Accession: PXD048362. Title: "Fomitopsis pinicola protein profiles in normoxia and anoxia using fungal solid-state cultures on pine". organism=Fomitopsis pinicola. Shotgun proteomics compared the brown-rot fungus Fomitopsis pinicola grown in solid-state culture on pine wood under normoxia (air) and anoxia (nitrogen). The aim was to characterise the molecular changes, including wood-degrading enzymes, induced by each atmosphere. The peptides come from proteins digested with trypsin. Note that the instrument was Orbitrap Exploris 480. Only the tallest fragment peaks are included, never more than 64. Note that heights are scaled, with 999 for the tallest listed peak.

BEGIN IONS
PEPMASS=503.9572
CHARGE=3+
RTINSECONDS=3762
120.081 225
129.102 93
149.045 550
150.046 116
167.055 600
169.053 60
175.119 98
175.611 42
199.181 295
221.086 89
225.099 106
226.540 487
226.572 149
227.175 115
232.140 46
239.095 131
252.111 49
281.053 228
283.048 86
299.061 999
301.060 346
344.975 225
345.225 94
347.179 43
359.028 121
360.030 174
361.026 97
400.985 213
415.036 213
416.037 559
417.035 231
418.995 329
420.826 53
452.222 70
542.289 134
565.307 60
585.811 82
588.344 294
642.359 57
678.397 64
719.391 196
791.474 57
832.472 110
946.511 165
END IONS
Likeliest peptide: LLISHNLMGSVIGR (99%)
PTMs: none | Calculated monoisotopic mass: 1508.8497 Da | Precursor error: +0.0 ppm | Cleavages seen: 10 of 13 | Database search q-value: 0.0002 | Precursor neutral mass: 1508.850 Da
Peak labels: y1 175.119; a2 199.181; b2 227.175; y2 232.140; y3 345.225; internal ISHN 452.222; y10^2 542.289; y11^2 585.811; y6 588.344; y12^2 642.359; b6 678.397; y7 719.391; b7 791.474; y8 832.472; y9 946.511